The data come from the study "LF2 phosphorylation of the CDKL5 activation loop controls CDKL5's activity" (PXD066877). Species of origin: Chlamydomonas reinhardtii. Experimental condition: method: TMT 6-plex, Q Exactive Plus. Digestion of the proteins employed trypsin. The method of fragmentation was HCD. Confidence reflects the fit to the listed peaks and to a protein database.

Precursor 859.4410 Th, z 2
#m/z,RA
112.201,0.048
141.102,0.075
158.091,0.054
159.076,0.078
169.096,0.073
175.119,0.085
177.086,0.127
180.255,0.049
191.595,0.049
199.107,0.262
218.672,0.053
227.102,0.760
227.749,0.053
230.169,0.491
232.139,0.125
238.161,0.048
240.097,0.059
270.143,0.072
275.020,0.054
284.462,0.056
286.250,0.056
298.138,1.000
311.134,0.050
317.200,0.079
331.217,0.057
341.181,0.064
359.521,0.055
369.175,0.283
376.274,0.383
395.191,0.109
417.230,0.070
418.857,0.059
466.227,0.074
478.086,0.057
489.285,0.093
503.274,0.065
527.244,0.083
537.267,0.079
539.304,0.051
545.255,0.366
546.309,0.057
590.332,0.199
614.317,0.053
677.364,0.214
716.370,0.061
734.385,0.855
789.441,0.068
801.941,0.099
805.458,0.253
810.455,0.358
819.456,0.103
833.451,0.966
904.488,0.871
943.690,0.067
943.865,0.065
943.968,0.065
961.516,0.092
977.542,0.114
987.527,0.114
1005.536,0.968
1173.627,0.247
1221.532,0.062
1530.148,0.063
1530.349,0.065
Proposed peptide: [TMT6plex]-STATSGVATPAPEAASA
Estimated confidence: 99%
PTMs: a TMT 6/10/11-plex tag on the N-terminus | Formula: C69[13C]4H121N18[15N]O28 | Matched intensity: 76% | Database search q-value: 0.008 | Order taken from the database: T2-A3, P10-A11, P12-A15, S16-A17
Fragment matches:
298.138 → int APE
1005.536 → b9
833.451 → b7
904.488 → b8
734.385 → b6
227.102 → int PE
230.169 → intact tag
545.255 → y6
369.175 → int APEA
199.107 → int TP
805.458 → a7
1173.627 → b11
677.364 → b5
590.332 → b4
177.086 → y2
987.527 → b9-H2O
977.542 → a9
395.191 → int PAPE
489.285 → b3
527.244 → y6-H2O
317.200 → b1
537.267 → int PAPEAA
159.076 → y2-H2O
141.102 → int PA-CO
466.227 → int PAPEA
169.096 → int PA
270.143 → int ATP
341.181 → int ATPA
716.370 → b6-H2O